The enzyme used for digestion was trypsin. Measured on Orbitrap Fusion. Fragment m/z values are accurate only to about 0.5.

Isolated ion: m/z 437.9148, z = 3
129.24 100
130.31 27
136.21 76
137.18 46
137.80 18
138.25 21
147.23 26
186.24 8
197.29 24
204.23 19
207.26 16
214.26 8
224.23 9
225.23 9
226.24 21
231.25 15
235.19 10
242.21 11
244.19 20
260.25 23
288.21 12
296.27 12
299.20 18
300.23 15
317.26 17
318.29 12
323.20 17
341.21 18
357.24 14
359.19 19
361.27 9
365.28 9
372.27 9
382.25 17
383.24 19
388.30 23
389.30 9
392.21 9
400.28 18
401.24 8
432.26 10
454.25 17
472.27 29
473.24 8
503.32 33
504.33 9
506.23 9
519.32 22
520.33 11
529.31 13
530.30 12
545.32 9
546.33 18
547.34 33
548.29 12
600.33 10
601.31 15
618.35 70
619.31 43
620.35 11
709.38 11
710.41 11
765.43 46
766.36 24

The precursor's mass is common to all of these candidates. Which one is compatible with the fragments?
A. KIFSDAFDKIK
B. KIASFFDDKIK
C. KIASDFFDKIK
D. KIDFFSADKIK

B
Matched ions (b and y): 9 for A, 11 for B, 7 for C and 8 for D.

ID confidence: very strong
Interpreted peaks: y1 = 147.23 | b2-H2O = 224.23 | b2 = 242.21 | y2 = 260.25 | b4-H2O = 382.25 | y6 2+ or b4-NH3 = 383.24 | y3 = 388.30 | b4 = 400.28 | y4 = 503.32 | y4 13C = 504.33 | b5-H2O = 529.31 | b5 = 547.34 | b5 13C = 548.29 | y5 = 618.35 | y6 = 765.43 | y6 13C = 766.36